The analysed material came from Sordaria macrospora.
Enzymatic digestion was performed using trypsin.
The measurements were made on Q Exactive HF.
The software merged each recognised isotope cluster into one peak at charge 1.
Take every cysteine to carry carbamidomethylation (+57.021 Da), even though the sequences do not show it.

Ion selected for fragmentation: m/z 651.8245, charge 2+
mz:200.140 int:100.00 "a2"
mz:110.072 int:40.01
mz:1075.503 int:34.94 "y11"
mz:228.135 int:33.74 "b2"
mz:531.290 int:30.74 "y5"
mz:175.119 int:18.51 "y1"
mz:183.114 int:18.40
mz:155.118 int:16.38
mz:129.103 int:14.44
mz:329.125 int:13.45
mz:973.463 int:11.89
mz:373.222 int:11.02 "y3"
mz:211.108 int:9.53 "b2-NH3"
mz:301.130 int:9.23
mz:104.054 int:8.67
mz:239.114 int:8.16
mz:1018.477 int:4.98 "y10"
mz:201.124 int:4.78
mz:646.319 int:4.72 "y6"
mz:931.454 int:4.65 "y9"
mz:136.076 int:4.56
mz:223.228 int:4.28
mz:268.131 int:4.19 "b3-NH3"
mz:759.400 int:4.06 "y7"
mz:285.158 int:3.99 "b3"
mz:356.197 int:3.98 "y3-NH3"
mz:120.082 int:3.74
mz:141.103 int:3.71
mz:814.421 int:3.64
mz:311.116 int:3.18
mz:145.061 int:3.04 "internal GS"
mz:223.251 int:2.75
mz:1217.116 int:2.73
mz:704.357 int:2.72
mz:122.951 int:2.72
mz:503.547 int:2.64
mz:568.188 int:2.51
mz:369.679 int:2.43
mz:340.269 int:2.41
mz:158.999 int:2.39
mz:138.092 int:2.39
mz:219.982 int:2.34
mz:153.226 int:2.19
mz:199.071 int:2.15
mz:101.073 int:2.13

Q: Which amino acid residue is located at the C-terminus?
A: Arginine [R].

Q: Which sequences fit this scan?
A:
1. NLGSGDLDGTPTR (0.90)

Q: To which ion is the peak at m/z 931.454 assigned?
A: The peak at m/z 931.454 is assigned to y9, which represents the last 9 residues (GDLDGTPTR), charge 1+.

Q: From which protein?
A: Tr-type G domain-containing protein (SMACR_07872, A0A8S8ZCQ3), residues 172 to 184.

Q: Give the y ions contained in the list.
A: y1, y3, y5, y6, y7, y9, y10 and y11.